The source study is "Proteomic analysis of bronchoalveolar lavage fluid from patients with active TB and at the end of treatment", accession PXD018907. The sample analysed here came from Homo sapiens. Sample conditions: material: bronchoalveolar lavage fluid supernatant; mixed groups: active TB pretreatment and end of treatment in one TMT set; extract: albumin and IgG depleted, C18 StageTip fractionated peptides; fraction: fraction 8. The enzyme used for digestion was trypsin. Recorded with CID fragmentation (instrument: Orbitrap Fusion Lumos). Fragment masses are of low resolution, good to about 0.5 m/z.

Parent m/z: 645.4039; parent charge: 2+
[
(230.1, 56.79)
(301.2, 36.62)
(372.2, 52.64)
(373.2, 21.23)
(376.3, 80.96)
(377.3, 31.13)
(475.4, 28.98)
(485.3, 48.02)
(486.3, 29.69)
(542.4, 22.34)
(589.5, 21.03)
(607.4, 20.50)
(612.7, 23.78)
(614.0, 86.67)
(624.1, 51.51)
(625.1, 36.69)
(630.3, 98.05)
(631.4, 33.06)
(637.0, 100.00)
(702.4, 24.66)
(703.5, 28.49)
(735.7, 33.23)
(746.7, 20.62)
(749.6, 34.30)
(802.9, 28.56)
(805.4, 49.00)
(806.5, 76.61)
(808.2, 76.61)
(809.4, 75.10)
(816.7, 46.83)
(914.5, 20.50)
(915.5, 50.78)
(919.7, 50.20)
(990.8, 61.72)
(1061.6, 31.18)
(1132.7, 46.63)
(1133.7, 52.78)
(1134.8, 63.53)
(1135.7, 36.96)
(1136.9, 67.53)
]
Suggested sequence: (tmt)-AALGC(cam)LVK(tmt) [99%]
Molecular formula: C52[13C]8H106N12[15N]2O14S | Calculated monoisotopic mass: 1288.7943 Da | Backbone bonds with an ion: 7 of 7 | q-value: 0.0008 | Measured neutral mass: 1288.793 Da | Peptide ends: one end was not made by the enzyme
Fragment assignments: 376.3 y1; 372.2 b2; 805.4 y5; 485.3 b3; 301.2 b1; 475.4 y2; 702.4 b5; 542.4 b4; 914.5 b7